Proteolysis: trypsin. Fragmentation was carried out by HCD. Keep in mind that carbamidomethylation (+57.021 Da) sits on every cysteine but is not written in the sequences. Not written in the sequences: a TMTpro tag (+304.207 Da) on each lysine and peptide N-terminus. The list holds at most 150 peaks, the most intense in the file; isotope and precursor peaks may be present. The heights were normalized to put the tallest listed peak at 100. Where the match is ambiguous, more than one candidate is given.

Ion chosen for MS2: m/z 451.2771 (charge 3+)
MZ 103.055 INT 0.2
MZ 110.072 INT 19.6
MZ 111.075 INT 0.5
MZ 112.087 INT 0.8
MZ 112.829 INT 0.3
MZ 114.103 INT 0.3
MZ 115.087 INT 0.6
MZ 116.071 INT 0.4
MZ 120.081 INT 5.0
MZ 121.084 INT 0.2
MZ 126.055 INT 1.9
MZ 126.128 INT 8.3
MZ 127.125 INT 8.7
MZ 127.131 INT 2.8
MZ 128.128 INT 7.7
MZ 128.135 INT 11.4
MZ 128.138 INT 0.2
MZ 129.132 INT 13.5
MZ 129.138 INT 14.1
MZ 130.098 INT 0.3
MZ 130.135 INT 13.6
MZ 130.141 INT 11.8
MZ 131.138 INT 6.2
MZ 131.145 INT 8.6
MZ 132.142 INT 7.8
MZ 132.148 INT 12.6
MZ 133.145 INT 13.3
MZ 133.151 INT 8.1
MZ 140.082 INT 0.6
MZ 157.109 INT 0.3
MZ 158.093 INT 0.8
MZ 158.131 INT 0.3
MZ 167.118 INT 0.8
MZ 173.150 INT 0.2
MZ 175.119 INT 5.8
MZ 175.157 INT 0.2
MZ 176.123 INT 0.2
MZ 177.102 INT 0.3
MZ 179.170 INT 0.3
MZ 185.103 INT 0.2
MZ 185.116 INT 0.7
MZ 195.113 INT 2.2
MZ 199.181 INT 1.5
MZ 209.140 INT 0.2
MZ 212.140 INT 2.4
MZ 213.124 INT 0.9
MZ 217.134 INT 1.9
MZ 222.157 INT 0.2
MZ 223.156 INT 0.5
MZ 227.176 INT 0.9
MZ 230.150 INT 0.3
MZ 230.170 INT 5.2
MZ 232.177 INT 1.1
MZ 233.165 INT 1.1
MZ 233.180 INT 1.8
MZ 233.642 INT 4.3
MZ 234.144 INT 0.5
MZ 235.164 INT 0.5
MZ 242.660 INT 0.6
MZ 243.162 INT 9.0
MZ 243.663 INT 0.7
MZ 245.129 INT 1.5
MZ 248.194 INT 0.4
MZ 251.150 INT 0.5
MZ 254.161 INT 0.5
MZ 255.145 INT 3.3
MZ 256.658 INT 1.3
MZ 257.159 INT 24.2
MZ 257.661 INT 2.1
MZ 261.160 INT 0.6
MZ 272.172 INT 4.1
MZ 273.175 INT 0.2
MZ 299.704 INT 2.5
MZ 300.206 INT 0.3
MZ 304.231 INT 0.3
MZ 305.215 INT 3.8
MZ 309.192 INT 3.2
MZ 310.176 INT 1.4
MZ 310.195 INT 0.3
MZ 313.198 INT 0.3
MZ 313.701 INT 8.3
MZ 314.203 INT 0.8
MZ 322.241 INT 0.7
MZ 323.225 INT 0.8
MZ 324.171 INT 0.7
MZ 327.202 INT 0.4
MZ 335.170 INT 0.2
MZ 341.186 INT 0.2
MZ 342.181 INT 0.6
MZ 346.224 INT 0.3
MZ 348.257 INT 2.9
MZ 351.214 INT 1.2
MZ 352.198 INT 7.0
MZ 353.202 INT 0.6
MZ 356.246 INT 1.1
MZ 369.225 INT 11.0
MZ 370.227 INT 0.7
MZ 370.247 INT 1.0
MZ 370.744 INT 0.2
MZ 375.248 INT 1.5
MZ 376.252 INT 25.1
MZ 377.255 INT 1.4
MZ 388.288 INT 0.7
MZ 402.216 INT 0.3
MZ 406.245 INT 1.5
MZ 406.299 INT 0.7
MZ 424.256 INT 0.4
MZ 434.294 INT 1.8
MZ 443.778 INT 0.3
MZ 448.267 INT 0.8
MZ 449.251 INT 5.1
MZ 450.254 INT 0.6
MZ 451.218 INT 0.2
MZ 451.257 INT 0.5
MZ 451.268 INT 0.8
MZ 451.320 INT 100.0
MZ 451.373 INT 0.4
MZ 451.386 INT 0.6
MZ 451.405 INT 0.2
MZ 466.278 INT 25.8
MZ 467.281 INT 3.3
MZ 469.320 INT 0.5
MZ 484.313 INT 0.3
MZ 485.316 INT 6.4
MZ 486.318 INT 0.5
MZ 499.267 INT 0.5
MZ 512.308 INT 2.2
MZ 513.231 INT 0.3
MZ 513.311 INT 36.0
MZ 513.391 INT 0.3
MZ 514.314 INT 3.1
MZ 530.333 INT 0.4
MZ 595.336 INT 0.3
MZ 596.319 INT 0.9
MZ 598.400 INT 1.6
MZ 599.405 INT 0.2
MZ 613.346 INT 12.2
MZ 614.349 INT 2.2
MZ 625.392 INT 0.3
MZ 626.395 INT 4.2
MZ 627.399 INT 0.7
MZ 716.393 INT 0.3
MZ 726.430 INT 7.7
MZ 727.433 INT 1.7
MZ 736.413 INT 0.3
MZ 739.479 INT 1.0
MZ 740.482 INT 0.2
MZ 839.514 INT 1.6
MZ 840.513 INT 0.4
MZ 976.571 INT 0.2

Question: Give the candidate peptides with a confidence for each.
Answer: AHLLFPPPR
Reliability: 0.99
Competing matches: none close

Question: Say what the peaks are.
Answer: 110.072 (immonium H) | 111.075 (immonium H M+1) | 112.087 (immonium R-17) | 120.081 (immonium F) | 121.084 (immonium F M+1) | 126.128 (reporter) | 127.125 (reporter) | 127.131 (reporter) | 128.128 (reporter) | 128.135 (reporter) | 128.138 (reporter) | 129.132 (reporter) | 129.138 (reporter) | 130.135 (reporter) | 130.141 (reporter) | 131.138 (reporter) | 131.145 (reporter) | 132.142 (reporter) | 132.148 (reporter) | 133.145 (reporter) | 133.151 (reporter) | 157.109 (y1-18) | 158.093 (y1-17) | 167.118 (int. PP-28) | 175.119 (y1) | 176.123 (y1 M+1) | 185.116 (y3(2+)) | 195.113 (int. PP) | 199.181 (int. LL-28) | 217.134 (int. FP-28) | 223.156 (int. HL-28) | 227.176 (int. LL) | 233.165 (int. LF-28) | 233.642 (y4(2+)) | 234.144 (y4(2+) M+1) | 245.129 (int. FP) | 251.150 (int. HL) | 254.161 (y2-18) | 255.145 (y2-17) | 257.159 (b2(2+)) | 257.661 (b2(2+) M+1) | 261.160 (int. LF) | 272.172 (y2) | 273.175 (y2 M+1) | 305.215 (whole tag) | 313.701 (b3(2+)) | 314.203 (b3(2+) M+1) | 342.181 (int. FPP) | 348.257 (a1) | 351.214 (y3-18) | 352.198 (y3-17) | 353.202 (y3-17 M+1) | 369.225 (y3) | 370.227 (y3 M+1) | 370.247 (b4(2+)) | 376.252 (b1) | 377.255 (b1 M+1) | 443.778 (b5(2+)) | 448.267 (y4-18) | 449.251 (y4-17) | 450.254 (y4-17 M+1) | 466.278 (y4) | 467.281 (y4 M+1) | 485.316 (a2) | 486.318 (a2 M+1) | 513.311 (b2) | 514.314 (b2 M+1) | 596.319 (y5-17) | 598.400 (a3) | 599.405 (a3 M+1) | 613.346 (y5) | 614.349 (y5 M+1) | 626.395 (b3) | 627.399 (b3 M+1) | 726.430 (y6) | 727.433 (y6 M+1) | 739.479 (b4) | 740.482 (b4 M+1) | 839.514 (y7) | 840.513 (y7 M+1) | 976.571 (y8)

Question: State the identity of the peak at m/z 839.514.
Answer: m/z: 839.514 | Ion: y7 | Description: the last 7 residues (LLFPPPR), charge 1+

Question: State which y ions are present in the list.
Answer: y1, y2, y3, y4, y5, y6, y7 and y8.

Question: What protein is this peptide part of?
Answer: Protein FAM83H (FAM83H, Q6ZRV2, Homo sapiens), residues 326 to 334.

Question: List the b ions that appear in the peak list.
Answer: b1, b2, b3, b4 and b5.